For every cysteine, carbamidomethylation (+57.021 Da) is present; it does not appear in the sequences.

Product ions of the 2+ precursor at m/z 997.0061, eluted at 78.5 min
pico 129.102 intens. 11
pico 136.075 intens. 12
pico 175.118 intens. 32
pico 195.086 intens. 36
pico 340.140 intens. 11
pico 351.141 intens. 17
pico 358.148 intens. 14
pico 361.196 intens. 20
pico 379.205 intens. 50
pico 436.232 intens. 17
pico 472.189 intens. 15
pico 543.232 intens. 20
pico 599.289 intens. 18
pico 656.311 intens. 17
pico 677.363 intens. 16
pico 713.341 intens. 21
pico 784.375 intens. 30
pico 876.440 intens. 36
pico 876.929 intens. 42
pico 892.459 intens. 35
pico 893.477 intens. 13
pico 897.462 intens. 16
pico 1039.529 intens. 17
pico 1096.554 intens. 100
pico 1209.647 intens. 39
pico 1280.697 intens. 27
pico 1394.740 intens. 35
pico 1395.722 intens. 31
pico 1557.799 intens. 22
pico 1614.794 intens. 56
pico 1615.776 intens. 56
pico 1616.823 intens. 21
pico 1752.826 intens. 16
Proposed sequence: LQHGYNAIGFSQGGQFLR [confident]
Theoretical neutral mass: 1991.9966 Da | Precursor mass error: +0.5 ppm | Explained intensity: 69% | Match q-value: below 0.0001 | Protein: Palmitoyl-protein thioesterase 1 (Ppt1, P45479) | Order taken from the database: L1-Q2, S11-Q12, G13-L17
Fragment assignments:
pico 129.102 intens. 11 ?
pico 136.075 intens. 12 immonium Y
pico 175.118 intens. 32 y(1)+
pico 195.086 intens. 36 internal-HG
pico 340.140 intens. 11 ?
pico 351.141 intens. 17 ?
pico 358.148 intens. 14 ?
pico 361.196 intens. 20 b(3)-H2O+
pico 379.205 intens. 50 b(3)+
pico 436.232 intens. 17 b(4)+
pico 472.189 intens. 15 ?
pico 543.232 intens. 20 ?
pico 599.289 intens. 18 b(5)+
pico 656.311 intens. 17 ?
pico 677.363 intens. 16 y(6)+
pico 713.341 intens. 21 b(6)+
pico 784.375 intens. 30 b(7)+
pico 876.440 intens. 36 y(16)++
pico 876.929 intens. 42 ?
pico 892.459 intens. 35 y(8)+
pico 893.477 intens. 13 ?
pico 897.462 intens. 16 b(8)+
pico 1039.529 intens. 17 y(9)+
pico 1096.554 intens. 100 y(10)+
pico 1209.647 intens. 39 y(11)+
pico 1280.697 intens. 27 y(12)+
pico 1394.740 intens. 35 y(13)+
pico 1395.722 intens. 31 ?
pico 1557.799 intens. 22 y(14)+
pico 1614.794 intens. 56 y(15)+
pico 1615.776 intens. 56 ?
pico 1616.823 intens. 21 ?
pico 1752.826 intens. 16 ?

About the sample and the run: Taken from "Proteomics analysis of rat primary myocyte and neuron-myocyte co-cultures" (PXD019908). In terms of species, the sample is from Rattus norvegicus. Digestion of the proteins employed trypsin. The instrument used was Q Exactive.